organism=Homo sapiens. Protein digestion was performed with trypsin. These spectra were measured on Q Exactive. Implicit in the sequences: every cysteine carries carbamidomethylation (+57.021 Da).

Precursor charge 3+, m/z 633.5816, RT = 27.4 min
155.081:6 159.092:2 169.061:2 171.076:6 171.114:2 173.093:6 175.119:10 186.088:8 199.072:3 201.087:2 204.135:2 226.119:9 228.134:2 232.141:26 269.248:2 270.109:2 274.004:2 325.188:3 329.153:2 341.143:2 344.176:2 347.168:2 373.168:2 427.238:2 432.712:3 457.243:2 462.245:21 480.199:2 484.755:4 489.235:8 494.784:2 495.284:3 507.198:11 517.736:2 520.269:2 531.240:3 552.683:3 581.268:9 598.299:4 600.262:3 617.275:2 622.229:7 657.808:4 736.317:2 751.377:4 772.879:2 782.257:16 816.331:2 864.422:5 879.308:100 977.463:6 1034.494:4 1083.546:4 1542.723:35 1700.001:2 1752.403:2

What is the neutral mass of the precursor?
Computed: 1897.723 Da. Method: (m/z − 1.00728) × 3.

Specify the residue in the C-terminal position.
That is arginine (R).

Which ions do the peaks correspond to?
175.119: y1 +R, 232.141: y2 +G, 347.168: y3 +N[Deamidated], 507.198: y4 +C, 622.229: y5 +D, 782.257: y6 +C, 879.308: y7 +P, 173.093: b2 +AT, 373.168: b4 +AE, 531.240: b6 +SA, 155.081: b2-H2O, 226.119: b3-H2O, 600.262: b7-H2O, 201.087: int AE

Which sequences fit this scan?
#1 ATAESASECLPCDCN[Deamidated]GR, 99%

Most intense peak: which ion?
mz=879.308; ion=y7; description=the last 7 residues (PCDCNGR), charge 1+

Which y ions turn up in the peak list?
y1, y2, y3, y4, y5, y6 and y7.

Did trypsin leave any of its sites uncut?
Missed cleavages: none.

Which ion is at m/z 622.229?
What appears at m/z 622.229 is y5, namely the last 5 residues (DCNGR), charge 1+.